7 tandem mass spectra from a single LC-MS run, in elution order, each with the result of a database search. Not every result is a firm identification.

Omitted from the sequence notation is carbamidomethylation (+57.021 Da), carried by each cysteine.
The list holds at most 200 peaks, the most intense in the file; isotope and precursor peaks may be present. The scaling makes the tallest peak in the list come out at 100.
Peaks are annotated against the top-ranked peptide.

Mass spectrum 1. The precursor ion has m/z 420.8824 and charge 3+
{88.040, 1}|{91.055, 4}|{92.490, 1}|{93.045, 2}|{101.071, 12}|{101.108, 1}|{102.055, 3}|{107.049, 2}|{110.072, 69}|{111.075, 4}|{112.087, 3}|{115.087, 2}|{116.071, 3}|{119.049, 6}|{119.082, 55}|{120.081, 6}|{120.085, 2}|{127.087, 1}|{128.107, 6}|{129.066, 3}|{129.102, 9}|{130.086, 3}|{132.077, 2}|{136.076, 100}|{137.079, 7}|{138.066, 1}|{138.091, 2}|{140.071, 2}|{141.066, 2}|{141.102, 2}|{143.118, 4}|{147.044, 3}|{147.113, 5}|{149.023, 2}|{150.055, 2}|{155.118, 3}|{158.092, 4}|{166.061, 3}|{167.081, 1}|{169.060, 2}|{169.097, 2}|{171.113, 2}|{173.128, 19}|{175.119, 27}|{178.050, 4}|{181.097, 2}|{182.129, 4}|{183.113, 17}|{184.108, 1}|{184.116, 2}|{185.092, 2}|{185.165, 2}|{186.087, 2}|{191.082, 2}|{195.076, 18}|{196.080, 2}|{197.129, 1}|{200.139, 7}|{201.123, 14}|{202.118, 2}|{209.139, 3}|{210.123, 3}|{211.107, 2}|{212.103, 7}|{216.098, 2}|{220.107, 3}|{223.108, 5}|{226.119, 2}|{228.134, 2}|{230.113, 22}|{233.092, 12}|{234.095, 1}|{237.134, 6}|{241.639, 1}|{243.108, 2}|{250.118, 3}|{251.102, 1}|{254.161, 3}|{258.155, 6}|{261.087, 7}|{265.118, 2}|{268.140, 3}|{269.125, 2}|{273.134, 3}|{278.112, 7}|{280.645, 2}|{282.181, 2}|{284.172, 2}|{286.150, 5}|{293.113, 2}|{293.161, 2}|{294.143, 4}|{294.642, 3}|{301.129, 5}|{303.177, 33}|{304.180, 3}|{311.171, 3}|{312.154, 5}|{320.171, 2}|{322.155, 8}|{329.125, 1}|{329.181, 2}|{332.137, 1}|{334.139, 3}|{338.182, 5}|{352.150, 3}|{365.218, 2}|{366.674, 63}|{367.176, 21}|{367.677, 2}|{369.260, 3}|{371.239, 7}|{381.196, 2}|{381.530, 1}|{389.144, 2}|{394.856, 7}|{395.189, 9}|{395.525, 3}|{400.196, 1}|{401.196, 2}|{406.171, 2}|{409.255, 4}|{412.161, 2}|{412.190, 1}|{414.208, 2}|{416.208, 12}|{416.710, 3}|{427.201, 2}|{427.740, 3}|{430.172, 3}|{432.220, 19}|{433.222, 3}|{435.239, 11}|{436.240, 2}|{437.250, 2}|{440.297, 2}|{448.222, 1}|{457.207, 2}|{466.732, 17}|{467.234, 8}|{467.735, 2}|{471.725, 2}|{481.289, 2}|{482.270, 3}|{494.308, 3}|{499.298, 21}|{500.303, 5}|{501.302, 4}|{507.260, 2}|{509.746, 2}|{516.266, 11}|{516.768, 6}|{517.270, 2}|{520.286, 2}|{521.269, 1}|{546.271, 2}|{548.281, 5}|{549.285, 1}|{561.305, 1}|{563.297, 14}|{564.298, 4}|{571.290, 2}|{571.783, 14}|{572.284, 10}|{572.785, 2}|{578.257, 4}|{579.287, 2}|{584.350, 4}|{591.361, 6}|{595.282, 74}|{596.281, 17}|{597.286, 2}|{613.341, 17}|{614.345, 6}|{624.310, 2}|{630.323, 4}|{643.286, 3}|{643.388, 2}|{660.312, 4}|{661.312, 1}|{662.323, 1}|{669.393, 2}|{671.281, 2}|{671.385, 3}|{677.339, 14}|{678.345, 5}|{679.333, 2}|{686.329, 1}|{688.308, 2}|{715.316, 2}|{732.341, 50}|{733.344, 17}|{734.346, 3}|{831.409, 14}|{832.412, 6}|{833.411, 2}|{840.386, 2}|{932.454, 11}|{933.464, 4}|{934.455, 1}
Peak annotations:
Imm-Y: 136.076
y4: 595.282
Imm-H: 110.072
y5^2: 366.674
y5: 732.341
y2: 303.177
y1: 175.119
b2: 230.113
y5^2+i: 367.176
y3: 432.220
internal-VT-28: 173.128
internal-VT-18: 183.113
y7^2: 466.732
y4+i: 596.281
y5+i: 733.344
internal-VT: 201.123
y6: 831.409
y9-17^2: 571.783
y6^2: 416.208
Imm-Q: 101.071
y8^2: 516.266
y7: 932.454
y9-17^2+i: 572.284
y7^2+i: 467.234
b2-18: 212.103
Imm-Y+i: 137.079
internal-QV-28: 200.139
internal-VH: 237.134
y6+i: 832.412
y8^2+i: 516.768
internal-TVH: 338.182
internal-HY: 301.129
y2-17: 286.150
b3-17: 312.154
y1-17: 158.092
y4-17: 578.257
Imm-H+i: 111.075
y7+i: 933.464
internal-HY-28: 273.134
Imm-R-17: 112.087
y6^2+i: 416.710
y3+i: 433.222
y5+2i: 734.346
y2+i: 304.180
internal-VH-28: 209.139
Imm-E: 102.055
internal-HYE: 430.172
b3-18: 311.171
y4+2i: 597.286
internal-TVH-18: 320.171
internal-QV: 228.134
y8^2+2i: 517.270
b3: 329.181
a2: 202.118
y5-17: 715.316
internal-VTVH: 437.250
internal-VT-18+i: 184.116
y9-17^2+2i: 572.785
internal-HYE-18: 412.161
y8-18^2: 507.260
y9-18^2: 571.290
y3-18: 414.208
internal-YE: 293.113
y5^2+2i: 367.677
y6+2i: 833.411
internal-YE-28: 265.118
y7^2+2i: 467.735
internal-VHY: 400.196
Match: TQVTVHYEQR (prob. 99%)

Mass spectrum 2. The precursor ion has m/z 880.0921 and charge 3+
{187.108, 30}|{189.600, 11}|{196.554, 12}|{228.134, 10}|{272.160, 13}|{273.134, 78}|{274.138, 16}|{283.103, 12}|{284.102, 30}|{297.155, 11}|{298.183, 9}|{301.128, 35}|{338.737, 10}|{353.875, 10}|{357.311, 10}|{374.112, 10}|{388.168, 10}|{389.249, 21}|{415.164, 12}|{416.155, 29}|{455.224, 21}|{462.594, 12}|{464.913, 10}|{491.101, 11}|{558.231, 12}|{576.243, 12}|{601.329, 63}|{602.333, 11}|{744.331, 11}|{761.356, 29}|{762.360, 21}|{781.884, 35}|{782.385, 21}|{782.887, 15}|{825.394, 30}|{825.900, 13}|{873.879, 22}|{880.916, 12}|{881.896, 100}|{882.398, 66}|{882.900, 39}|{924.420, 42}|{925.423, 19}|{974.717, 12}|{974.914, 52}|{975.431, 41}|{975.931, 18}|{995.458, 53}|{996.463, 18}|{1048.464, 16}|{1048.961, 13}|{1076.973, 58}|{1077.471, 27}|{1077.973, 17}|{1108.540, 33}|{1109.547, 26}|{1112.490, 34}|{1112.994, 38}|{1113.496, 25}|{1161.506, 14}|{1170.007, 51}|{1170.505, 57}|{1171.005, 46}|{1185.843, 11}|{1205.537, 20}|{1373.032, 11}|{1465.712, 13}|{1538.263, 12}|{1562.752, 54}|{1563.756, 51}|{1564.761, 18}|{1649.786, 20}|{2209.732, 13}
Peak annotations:
y6: 601.329
y16: 1562.752
y9: 995.458
y16+i: 1563.756
y8: 924.420
y16^2: 781.884
y10: 1108.540
y17^2: 825.394
b2: 187.108
y7: 761.356
y10+i: 1109.547
y4: 389.249
internal-PDGGK: 455.224
y7+i: 762.360
y16^2+i: 782.385
y17: 1649.786
y8+i: 925.423
y9+i: 996.463
y16+2i: 1564.761
y16^2+2i: 782.887
y15: 1465.712
internal-SLA: 272.160
y17^2+i: 825.900
y6+i: 602.333
b8-18: 744.331
Match: SVSGCSLAVQSPGGSGVLAYCPDGGKK (prob. 90%)

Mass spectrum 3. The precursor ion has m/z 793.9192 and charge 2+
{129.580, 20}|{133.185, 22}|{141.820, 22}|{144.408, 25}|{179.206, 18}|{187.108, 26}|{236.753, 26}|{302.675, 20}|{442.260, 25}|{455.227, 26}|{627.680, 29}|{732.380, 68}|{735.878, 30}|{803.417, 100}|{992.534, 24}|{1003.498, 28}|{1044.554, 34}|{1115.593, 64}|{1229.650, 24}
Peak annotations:
y7: 803.417
y6: 732.380
y10: 1115.593
y9: 1044.554
b2: 187.108
Match: SVVDAAQIAGLNCLR (prob. 90%)

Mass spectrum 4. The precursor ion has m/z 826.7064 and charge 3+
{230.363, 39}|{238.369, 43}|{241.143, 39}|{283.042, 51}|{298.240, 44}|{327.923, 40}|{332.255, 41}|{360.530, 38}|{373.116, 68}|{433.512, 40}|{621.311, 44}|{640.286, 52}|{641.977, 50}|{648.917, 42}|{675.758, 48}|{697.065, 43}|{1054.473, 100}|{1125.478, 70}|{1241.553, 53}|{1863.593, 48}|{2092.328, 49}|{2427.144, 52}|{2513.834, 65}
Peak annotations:
y9: 1054.473
b9: 1125.478
b5: 640.286
Match: HLQTCPDCILWTDNFVSEDK (prob. 60%)

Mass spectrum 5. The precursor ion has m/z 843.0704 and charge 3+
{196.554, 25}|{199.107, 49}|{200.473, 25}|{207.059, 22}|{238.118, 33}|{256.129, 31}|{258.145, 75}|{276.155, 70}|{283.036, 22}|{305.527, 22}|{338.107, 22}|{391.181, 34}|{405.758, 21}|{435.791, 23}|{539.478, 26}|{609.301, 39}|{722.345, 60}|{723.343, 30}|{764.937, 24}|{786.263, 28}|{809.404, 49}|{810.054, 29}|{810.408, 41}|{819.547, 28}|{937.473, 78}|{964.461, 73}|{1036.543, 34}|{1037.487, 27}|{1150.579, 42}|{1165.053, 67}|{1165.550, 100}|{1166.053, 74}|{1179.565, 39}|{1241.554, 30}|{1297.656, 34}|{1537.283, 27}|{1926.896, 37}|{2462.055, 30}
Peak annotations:
y20^2+i: 1165.550
y2-18: 258.145
y20^2+2i: 1166.053
y2: 276.155
y20^2: 1165.053
b2: 199.107
y16: 1926.896
y3: 391.181
internal-PGT-18: 238.118
internal-PGT: 256.129
y17^2: 1037.487
Match: TPPGTFPLTDFIGREQTYDDEK (prob. 60%)

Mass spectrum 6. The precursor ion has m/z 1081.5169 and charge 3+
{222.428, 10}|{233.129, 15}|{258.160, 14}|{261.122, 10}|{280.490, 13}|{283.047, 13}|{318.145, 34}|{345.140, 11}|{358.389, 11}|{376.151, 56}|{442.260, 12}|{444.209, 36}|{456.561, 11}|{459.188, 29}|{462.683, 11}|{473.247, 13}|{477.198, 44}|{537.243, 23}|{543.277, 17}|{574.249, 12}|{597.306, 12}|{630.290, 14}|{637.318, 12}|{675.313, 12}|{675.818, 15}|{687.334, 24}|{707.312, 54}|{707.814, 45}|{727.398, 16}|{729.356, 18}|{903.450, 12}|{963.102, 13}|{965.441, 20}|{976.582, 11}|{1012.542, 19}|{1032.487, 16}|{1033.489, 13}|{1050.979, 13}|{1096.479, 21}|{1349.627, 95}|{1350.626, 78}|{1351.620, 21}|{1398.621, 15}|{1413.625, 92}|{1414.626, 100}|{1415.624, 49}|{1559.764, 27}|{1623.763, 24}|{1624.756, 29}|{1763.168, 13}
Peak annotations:
y12+i: 1414.626
y12-64: 1349.627
y12: 1413.625
y12-64+i: 1350.626
internal-PYD: 376.151
y12^2: 707.312
y12+2i: 1415.624
y12^2+i: 707.814
internal-PYDT: 477.198
internal-VDTQ: 444.209
internal-PGY: 318.145
y14+i: 1624.756
y14-64: 1559.764
internal-PYDTPI: 687.334
y14: 1623.763
y4: 537.243
y9: 1096.479
y12-64+2i: 1351.620
y8: 965.441
b9: 1012.542
b6: 729.356
y9-64: 1032.487
y12-64^2+i: 675.818
a2: 258.160
b5: 630.290
y4-64: 473.247
y9-64+i: 1033.489
y12-64^2: 675.313
internal-PYDTP: 574.249
internal-DTQ: 345.140
Match: WVDTQVVLAMPYDTPIPGYMNNTVNTM(ox)R (prob. 90%)

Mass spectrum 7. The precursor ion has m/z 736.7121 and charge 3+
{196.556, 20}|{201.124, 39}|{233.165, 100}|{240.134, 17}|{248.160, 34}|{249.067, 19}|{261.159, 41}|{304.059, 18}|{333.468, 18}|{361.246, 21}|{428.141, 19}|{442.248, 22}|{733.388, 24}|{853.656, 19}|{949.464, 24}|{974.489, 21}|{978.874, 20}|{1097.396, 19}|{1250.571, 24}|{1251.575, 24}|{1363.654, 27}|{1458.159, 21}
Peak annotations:
a2: 233.165
b2: 261.159
y2: 248.160
y11: 1363.654
y6: 733.388
y8: 949.464
y10: 1250.571
y10+i: 1251.575
y16^2: 974.489
y3: 361.246
Match: IFVDIEKLDWDTAWDLTK (prob. 90%)

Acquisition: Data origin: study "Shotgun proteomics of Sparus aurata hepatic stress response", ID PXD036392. Organism: Sparus aurata. Sample conditions: material: liver; trial: net handling; time: 45 days. Digestion enzyme: trypsin. MS used: Q Exactive.